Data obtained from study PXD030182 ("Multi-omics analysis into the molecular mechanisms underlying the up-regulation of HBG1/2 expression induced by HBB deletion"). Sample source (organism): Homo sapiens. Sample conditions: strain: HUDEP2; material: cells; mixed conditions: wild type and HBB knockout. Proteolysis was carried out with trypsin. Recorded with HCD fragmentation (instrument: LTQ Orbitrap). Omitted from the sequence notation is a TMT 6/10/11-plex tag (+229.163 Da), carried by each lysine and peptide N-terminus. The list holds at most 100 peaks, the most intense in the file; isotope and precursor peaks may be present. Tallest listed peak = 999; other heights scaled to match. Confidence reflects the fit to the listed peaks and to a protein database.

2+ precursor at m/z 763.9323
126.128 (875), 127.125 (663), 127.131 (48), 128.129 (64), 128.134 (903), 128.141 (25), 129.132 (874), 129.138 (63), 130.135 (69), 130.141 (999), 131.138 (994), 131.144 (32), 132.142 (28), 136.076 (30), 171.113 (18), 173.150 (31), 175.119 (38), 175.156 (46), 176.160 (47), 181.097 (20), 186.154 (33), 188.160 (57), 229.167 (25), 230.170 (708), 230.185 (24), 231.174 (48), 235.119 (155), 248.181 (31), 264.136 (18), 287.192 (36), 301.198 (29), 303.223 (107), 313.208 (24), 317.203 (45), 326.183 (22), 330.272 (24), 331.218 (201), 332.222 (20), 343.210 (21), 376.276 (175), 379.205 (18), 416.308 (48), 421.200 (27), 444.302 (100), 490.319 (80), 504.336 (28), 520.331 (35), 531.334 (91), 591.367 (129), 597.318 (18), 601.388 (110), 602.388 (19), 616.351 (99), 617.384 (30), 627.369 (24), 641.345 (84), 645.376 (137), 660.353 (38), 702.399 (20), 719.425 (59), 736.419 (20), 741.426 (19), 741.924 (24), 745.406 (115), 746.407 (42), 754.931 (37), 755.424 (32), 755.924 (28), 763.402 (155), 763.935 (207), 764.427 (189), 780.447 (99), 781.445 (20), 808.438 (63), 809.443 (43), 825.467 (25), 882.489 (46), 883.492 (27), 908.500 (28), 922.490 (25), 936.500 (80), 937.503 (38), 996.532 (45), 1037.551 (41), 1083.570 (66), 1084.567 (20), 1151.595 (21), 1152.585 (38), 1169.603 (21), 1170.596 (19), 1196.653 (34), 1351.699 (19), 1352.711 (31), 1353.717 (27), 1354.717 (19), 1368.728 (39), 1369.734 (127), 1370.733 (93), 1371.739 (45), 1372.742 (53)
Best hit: TLSNYQTNK, probability 0.99
Cleavages seen: 8 of 8 | Peptide ends: one end was not made by the enzyme | Residues the ladder does not order: none
Peak labels:
376.276	y1
490.319	y2
591.367	y3
719.425	y4
882.489	y5
996.532	y6
1083.570	y7
1196.653	y8
331.218	b1
444.302	b2
531.334	b3
645.376	b4
808.438	b5
936.500	b6
1037.551	b7
1151.595	b8
702.399	y4-NH3
627.369	b4-H2O
303.223	a1
416.308	a2
617.384	a4
780.447	a5
908.500	a6
754.931	parent-H2O 2+
763.935	parent 2+
136.076	Imm-Y
230.170	whole tag
126.128	reporter
127.125	reporter
127.131	reporter
128.129	reporter
128.134	reporter
128.141	reporter
129.132	reporter
129.138	reporter
130.135	reporter
130.141	reporter
131.138	reporter
131.144	reporter
132.142	reporter M+1
231.174	whole tag M+1
332.222	b1 M+1
781.445	a5 M+1
809.443	b5 M+1
883.492	y5 M+1
937.503	b6 M+1
1084.567	y7 M+1